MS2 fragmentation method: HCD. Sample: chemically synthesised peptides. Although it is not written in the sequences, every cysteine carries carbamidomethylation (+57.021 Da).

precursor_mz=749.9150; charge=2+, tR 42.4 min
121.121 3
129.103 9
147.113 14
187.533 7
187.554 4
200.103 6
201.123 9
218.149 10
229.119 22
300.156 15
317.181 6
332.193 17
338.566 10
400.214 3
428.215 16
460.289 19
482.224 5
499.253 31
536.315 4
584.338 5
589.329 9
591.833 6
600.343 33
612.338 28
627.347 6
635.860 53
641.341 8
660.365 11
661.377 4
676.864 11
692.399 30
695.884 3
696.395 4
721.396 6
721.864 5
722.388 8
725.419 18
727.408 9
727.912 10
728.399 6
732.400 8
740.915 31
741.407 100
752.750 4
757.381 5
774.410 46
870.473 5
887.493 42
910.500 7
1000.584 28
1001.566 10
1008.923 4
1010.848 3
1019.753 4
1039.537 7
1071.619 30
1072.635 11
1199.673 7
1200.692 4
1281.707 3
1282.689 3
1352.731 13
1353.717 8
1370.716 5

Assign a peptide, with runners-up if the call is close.
DLAQALLNAEKNAK
Confidence: almost certain
Lower-ranked matches: none

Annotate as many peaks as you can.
[(741.41, "p-NH3 2+"), (635.86, "y12 2+"), (774.41, "y7"), (887.49, "y8"), (600.34, "y11 2+"), (740.92, "p-H2O 2+"), (499.25, "b5"), (692.40, "y13 2+"), (1071.62, "y10"), (1000.58, "y9"), (612.34, "b6"), (229.12, "b2"), (460.29, "y4"), (725.42, "b7"), (332.19, "y3"), (428.22, "b4"), (300.16, "b3"), (147.11, "y1"), (1352.73, "b13"), (676.86, "b13 2+"), (660.37, "y6"), (218.15, "y2"), (129.10, "y1-H2O"), (201.12, "a2"), (589.33, "y5"), (641.34, "b12 2+"), (1199.67, "y11"), (910.50, "b9"), (1039.54, "b10"), (627.35, "y12-NH3 2+"), (591.83, "y11-NH3 2+"), (200.10, "internal AQ"), (482.22, "b5-NH3"), (757.38, "y7-NH3"), (584.34, "a6"), (870.47, "y8-NH3"), (536.32, "y10 2+")]

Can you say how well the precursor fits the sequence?
The error is +0.2 ppm relative to the theoretical m/z of 749.9148.

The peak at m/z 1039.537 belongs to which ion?
The peak at m/z 1039.537 comes from b10, that is, the first 10 residues (DLAQALLNAE), charge 1+.

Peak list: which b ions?
b2, b3, b4, b5, b6, b7, b9, b10, b12 and b13.

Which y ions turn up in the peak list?
y1, y2, y3, y4, y5, y6, y7, y8, y9, y10, y11, y12 and y13.